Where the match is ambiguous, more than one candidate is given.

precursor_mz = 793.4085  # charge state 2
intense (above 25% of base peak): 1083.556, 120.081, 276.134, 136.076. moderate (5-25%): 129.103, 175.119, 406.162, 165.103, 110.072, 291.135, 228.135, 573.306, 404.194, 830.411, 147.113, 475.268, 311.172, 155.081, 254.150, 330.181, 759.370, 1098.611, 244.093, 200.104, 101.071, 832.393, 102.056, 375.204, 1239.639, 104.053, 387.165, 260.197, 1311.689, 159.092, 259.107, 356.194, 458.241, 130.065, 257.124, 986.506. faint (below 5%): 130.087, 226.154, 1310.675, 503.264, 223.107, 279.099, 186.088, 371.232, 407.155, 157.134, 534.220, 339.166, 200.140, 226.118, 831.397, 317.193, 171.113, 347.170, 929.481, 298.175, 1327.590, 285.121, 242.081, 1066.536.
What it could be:
1. FQAGVPGVAGEGAQAAR [99%]
Molecular formula: C68H108N22O22; Theoretical neutral mass: 1584.8009 Da; Share of listed intensity explained: 61%; Bonds covered: 11 of 16; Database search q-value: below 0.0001; From protein: Phosphoribosylformylglycinamidine synthase (purL, A0ABR4RA34); Position in protein: 280-296; Residues the ladder does not order: F1-Q2, G10-E11, G12-Q14
Matched peaks: Imm-Q = 101.071; Imm-E = 102.056; Imm-F = 120.081; internal-PG = 155.081; internal-VA = 171.113; y1 = 175.119; internal-QA = 200.104; internal-AGV = 228.135; internal-GEG = 244.093; internal-GVP = 254.150; internal-QAG = 257.124; b2-17 = 259.107; b2 = 276.134; internal-GVPG = 311.172; y3 = 317.193; b3 = 347.170; internal-QAGV = 356.194; b4-17 = 387.165; b4 = 404.194; a5 = 475.268; b5 = 503.264; y6 = 573.306; y8 = 759.370; y9 = 830.411; y10 = 929.481; y11 = 986.506; y12-17 = 1066.536; y12 = 1083.556; y14 = 1239.639; y15 = 1310.675; y15 M+1 = 1311.689

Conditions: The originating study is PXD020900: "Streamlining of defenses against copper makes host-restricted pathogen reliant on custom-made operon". The biological source of the sample is Bordetella bronchiseptica. Conditions of this sample: material: cells; medium: Stainer-Scholte medium. Protease used: trypsin. The data come from Q Exactive.